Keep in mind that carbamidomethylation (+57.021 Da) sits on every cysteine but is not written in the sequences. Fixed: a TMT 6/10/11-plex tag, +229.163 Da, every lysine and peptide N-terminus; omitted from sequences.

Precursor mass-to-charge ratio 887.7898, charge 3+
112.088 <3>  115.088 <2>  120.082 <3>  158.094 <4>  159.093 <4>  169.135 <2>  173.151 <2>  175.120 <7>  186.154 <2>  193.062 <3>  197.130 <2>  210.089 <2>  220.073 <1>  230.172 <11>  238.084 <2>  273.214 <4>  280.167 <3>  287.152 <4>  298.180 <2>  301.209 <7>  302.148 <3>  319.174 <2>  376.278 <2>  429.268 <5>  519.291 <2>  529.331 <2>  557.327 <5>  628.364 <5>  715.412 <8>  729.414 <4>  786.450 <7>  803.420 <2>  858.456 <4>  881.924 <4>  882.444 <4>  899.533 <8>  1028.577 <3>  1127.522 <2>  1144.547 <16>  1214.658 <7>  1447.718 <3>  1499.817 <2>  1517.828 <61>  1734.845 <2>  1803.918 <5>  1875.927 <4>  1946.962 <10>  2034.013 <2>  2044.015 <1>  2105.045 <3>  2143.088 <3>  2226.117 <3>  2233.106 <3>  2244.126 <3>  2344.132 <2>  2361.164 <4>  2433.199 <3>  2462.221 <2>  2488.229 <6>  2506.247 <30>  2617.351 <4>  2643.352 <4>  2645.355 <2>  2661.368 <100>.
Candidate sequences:
- AQQATENGDFRWEIAPVTVSGR 99%
Mods: only the fixed ones
Error: -1.3 ppm
Intensity explained: 82%
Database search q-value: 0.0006
From protein: Acetyl-CoA C-acyltransferase (H16_A0170, Q0KF99)
Protein positions: 187-208
Organism: Cupriavidus necator
Observed mass: 2660.348 Da
Stretches of unproven order: N7-D9, F10-R11, S20-G21
Annotated peaks: 112.088 R-NH3 immonium, 120.082 F immonium, 158.094 y(1)-NH3, 159.093 W immonium, 169.135 PV-CO internal, 175.120 y(1), 197.130 PV internal, 230.172 tag ion, 273.214 a(1), 280.167 PVT-H2O internal, 298.180 PVT internal, 301.209 b(1), 302.148 y(3)-NH3, 319.174 y(3), 429.268 b(2), 519.291 y(5), 529.331 a(3), 557.327 b(3), 628.364 b(4), 715.412 y(7), 729.414 b(5), 786.450 y(8), 858.456 b(6), 881.924 b(13)++, 899.533 y(9), 1028.577 y(10), 1127.522 b(9)-NH3, 1144.547 b(9), 1214.658 y(11), 1447.718 b(11), 1499.817 y(13)-H2O, 1517.828 y(13), 1803.918 y(16), 1875.927 b(14), 1946.962 b(15), 2034.013 y(18), 2044.015 b(16), 2105.045 y(19), 2143.088 b(17), 2226.117 b(18)-H2O, 2233.106 y(20), 2244.126 b(18), 2344.132 y(21)-NH3, 2361.164 y(21), 2661.368 precursor

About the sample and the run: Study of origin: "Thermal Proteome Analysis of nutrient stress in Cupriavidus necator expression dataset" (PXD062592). Organism(s): Cupriavidus necator H16. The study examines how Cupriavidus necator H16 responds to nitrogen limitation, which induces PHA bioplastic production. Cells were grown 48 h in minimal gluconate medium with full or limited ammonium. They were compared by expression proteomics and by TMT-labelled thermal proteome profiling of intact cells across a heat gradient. Proteins were digested with trypsin. Data acquired on Q Exactive. Fragments with a clear isotope pattern were recalculated as singly charged ions.